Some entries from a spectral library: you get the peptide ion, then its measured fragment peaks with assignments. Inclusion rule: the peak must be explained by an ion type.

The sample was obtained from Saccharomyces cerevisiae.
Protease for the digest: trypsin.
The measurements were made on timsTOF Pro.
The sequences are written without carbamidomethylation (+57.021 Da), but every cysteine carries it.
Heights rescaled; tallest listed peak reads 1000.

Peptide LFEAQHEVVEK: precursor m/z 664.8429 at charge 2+
(1328.682,1000) = p;(1215.597,73) = y10;(1068.525,25) = y9;(1050.516,19) = y9-H2O;(954.462,10) = b8;
(939.482,36) = y8;(855.399,11) = b7;(740.386,37) = y6;(603.330,15) = y5;(589.295,11) = b5;
(534.770,33) = y9²⁺;(375.224,14) = y3
Confidence in the match: 99%

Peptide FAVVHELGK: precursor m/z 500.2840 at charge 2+
(999.563,753) = p;(853.452,42) = b8;(852.492,550) = y8;(796.434,31) = b7;(781.453,748) = y7;
(763.450,74) = y7-H2O;(682.386,1000) = y6;(664.377,59) = y6-H2O;(583.320,811) = y5;(565.305,28) = y5-H2O;
(465.243,155) = internal VVHE;(446.257,103) = y4;(428.251,120) = y4-H2O;(417.744,42) = y8-H2O²⁺;(417.253,35) = b4;
(407.241,64) = internal AVVH;(391.233,152) = y7²⁺;(380.193,28) = internal HEL;(366.175,68) = internal VHE;(318.180,61) = b3;
(237.132,55) = internal VH;(219.113,136) = b2
Confidence in the match: 99%

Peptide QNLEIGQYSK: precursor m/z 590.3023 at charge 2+
(1179.598,220) = p;(1051.528,61) = y9;(1015.490,20) = b9-H2O;(937.493,131) = y8;(929.437,20) = b8-NH3;
(824.411,333) = y7;(806.394,97) = y7-H2O;(766.367,24) = b7-NH3;(765.383,24) = b7-H2O;(695.368,408) = y6;
(678.342,19) = y6-NH3;(655.339,16) = b6;(637.324,17) = b6-H2O;(598.318,30) = b5;(581.289,1000) = p-H2O²⁺;
(565.252,16) = y5-NH3;(525.265,33) = y4;(508.244,29) = y4-NH3;(507.258,16) = y4-H2O;(468.207,177) = b4-NH3;
(467.228,44) = b4-H2O;(462.231,15) = internal IGQY;(397.208,129) = y3;(357.178,18) = internal NLE;(356.196,31) = b3;
(339.165,134) = b3-NH3;(338.184,41) = b3-H2O;(243.134,55) = internal LE;(243.108,26) = b2;(234.143,32) = y2;
(225.101,21) = b2-H2O;(215.138,15) = internal LE-CO
Confidence in the match: 99%

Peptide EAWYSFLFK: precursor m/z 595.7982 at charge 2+
(1061.536,74) = y8;(990.505,295) = y7;(973.479,495) = y7-NH3;(804.426,1000) = y6;(641.363,631) = y5;
(554.328,341) = y4;(550.227,52) = b4;(531.282,63) = y8²⁺;(407.257,91) = y3;(369.154,83) = b3-H2O;
(348.193,58) = internal SFL;(294.182,74) = y2
Confidence in the match: 99%

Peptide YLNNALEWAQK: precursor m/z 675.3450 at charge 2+
(1349.684,1000) = p;(1169.577,199) = y10-NH3;(1073.534,622) = y9;(1057.507,156) = b9-H2O;(1056.501,83) = y9-NH3;
(959.493,373) = y8;(845.449,398) = y7;(818.402,69) = b7;(774.411,959) = y6;(689.353,136) = b6;
(666.833,387) = p-NH3²⁺;(661.329,710) = y5;(643.325,154) = y5-H2O;(593.811,88) = y10²⁺;(576.274,348) = b5;
(559.248,209) = b5-NH3;(537.267,225) = y9²⁺;(532.288,406) = y4;(500.250,114) = internal ALEW;(488.209,81) = b4-NH3;
(413.213,137) = internal LNNA;(391.197,238) = b3;(346.209,384) = y3;(277.154,251) = b2;(258.144,96) = y2-NH3
Confidence in the match: 99%